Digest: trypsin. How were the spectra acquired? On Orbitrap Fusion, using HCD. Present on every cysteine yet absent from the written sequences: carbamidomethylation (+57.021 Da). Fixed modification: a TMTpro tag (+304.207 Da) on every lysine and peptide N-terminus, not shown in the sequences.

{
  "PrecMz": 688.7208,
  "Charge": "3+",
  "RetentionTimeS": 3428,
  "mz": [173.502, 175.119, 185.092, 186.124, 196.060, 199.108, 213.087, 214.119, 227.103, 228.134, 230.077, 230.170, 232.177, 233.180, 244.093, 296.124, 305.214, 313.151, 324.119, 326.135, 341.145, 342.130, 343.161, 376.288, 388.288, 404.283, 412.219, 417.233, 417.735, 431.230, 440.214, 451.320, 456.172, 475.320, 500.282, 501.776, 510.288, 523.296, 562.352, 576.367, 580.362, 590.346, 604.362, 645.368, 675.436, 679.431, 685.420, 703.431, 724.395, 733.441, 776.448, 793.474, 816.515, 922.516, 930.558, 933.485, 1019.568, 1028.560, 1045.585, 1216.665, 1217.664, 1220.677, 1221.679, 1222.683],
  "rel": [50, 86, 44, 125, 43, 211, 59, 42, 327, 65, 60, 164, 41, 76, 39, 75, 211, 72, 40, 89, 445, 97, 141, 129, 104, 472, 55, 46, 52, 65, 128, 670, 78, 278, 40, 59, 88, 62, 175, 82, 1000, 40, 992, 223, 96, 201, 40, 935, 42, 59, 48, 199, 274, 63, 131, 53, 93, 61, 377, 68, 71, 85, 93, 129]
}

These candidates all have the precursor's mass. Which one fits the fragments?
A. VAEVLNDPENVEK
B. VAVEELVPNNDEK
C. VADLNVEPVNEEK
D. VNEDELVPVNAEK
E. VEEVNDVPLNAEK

A, VAEVLNDPENVEK. Counting the matched b and y ions gives 14 for A, 5 for B, 10 for C, 3 for D and 3 for E.

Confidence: confident
Peak labels:
internal DP-CO	185.092
internal NV-CO	186.124
internal PE-CO	199.108
internal DP	213.087
internal NV	214.119
internal PE	227.103
internal LN	228.134
internal ND	230.077
internal EN	244.093
cleaved tag	305.214
internal DPE-H2O	324.119
internal PEN	341.145
internal DPE	342.130
internal LND	343.161
a1	376.288
b1	404.283
internal LNDP	440.214
y1	451.320
internal NDPE	456.172
b2	475.320
y6-NH3^2	501.776
y6^2	510.288
y2-H2O	562.352
a3	576.367
y2	580.362
b3	604.362
a4	675.436
y3	679.431
b4-H2O	685.420
b4	703.431
y4-NH3	776.448
y4	793.474
b5	816.515
y5	922.516
b6	930.558
y6	1019.568
b7-NH3	1028.560
b7	1045.585